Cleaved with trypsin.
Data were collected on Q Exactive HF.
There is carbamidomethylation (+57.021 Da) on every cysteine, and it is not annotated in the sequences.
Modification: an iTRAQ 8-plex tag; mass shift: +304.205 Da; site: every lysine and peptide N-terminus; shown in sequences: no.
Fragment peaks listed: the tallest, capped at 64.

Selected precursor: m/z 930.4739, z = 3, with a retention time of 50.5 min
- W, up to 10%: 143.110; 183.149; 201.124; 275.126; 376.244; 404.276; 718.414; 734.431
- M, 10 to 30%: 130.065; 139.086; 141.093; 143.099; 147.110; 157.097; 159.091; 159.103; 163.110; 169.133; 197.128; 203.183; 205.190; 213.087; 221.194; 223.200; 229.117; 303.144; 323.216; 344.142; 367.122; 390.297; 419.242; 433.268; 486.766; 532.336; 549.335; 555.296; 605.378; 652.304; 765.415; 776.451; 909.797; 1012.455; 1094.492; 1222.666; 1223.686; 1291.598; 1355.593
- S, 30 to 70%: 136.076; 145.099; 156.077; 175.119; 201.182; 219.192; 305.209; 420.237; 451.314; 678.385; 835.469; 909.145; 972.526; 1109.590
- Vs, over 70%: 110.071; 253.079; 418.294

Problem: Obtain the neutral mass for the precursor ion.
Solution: Multiplying (m/z − 1.00728) by 3 gives a neutral mass of 2788.400 Da.

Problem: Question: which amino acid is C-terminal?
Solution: It is arginine (R).

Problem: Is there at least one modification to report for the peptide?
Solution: Yes, it is modified: oxidation on M2.

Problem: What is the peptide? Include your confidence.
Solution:
- DM[Oxidation]TSEQLDDVLLHHTEIVFAR, confident

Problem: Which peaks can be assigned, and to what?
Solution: {"110.071": "immonium H", "175.119": "y1", "344.142": "internal-LDD", "420.237": "b1", "486.766": "y8++", "555.296": "y9++", "605.378": "y5", "835.469": "y7", "909.145": "precursor-CH4SO+++", "972.526": "y8", "1012.455": "b6", "1109.590": "y9", "1222.666": "y10", "1291.598": "b9-CH4SO", "1355.593": "b9"}

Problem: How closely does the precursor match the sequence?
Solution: The calculated value is m/z 930.4742, and the resulting error is -0.4 ppm.

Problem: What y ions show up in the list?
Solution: y1, y5, y7, y8, y9 and y10.